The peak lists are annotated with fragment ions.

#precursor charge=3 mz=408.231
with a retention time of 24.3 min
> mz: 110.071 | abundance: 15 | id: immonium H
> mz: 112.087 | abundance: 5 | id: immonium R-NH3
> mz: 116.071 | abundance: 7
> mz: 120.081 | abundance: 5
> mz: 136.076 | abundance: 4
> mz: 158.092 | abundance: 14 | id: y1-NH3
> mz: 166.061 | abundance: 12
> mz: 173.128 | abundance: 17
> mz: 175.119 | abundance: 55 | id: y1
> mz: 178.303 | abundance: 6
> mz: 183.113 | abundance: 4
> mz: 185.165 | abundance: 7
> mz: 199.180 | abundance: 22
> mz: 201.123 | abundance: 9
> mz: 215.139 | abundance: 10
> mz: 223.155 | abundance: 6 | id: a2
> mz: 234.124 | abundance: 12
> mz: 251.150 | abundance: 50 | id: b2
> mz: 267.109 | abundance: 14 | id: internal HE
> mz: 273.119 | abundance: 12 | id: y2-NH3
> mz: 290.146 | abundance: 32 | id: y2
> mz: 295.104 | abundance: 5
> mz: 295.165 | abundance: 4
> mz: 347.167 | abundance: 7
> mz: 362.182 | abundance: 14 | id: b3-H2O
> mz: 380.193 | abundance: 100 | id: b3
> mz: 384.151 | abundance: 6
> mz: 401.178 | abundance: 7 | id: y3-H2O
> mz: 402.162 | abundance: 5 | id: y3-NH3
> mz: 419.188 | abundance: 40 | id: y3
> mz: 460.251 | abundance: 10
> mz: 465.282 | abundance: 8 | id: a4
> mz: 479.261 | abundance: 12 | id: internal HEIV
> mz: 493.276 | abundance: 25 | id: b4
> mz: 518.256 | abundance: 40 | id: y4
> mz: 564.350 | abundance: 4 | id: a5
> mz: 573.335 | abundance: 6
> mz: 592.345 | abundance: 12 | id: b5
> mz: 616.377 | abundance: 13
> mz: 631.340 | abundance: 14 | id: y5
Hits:
1. IHEIVLVEDR - 99%
Calculated mass: 1221.6717 Da; Protein: Cryptocyanin (O3P69_003807, A0AAW0UDJ7); Location: 310-319

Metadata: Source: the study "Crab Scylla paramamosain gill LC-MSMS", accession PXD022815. Sample organism: Scylla paramamosain. Protease for the digest: trypsin. Setup: Orbitrap Fusion Lumos, HCD.